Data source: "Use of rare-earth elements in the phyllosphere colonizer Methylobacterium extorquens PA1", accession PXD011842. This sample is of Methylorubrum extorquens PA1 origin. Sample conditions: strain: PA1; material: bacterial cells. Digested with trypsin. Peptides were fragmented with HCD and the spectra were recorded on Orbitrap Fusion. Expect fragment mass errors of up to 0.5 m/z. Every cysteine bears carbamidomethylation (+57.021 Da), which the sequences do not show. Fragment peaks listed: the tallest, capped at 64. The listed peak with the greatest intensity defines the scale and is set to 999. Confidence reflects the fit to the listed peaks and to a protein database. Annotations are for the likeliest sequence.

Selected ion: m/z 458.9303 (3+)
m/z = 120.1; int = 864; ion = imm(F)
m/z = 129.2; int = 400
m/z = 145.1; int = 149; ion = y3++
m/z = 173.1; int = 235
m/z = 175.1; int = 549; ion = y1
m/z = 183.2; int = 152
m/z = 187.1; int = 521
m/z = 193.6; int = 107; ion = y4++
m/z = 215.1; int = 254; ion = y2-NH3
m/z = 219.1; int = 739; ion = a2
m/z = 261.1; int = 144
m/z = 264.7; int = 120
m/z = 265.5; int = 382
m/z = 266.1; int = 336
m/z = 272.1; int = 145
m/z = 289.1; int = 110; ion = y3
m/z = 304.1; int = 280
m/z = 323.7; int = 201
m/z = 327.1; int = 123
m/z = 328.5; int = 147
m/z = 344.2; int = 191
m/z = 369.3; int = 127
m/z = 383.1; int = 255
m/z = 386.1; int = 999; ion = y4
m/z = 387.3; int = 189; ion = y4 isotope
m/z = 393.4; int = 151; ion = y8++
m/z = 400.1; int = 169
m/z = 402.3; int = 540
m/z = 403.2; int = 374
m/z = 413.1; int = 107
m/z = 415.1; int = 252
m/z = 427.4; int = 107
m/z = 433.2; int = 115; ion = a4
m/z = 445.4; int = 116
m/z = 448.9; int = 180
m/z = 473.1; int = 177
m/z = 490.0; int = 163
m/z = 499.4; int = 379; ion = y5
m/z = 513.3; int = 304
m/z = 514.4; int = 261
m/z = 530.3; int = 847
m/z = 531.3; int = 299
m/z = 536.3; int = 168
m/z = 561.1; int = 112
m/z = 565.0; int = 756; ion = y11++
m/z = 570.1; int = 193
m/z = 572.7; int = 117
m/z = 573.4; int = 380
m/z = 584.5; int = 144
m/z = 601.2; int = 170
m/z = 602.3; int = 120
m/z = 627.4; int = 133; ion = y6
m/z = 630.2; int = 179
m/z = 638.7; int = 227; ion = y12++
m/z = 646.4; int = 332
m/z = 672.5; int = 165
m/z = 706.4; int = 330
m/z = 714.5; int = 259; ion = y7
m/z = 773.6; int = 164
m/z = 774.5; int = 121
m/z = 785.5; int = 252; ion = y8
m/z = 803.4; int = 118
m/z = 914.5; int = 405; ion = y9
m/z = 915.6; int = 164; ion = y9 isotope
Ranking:
  VFTIEASKLPGGR - 0.50
  VFTLEASKLPGGR - 0.50
I/L variants: identical fragment masses.
Measured neutral mass: 1373.769 Da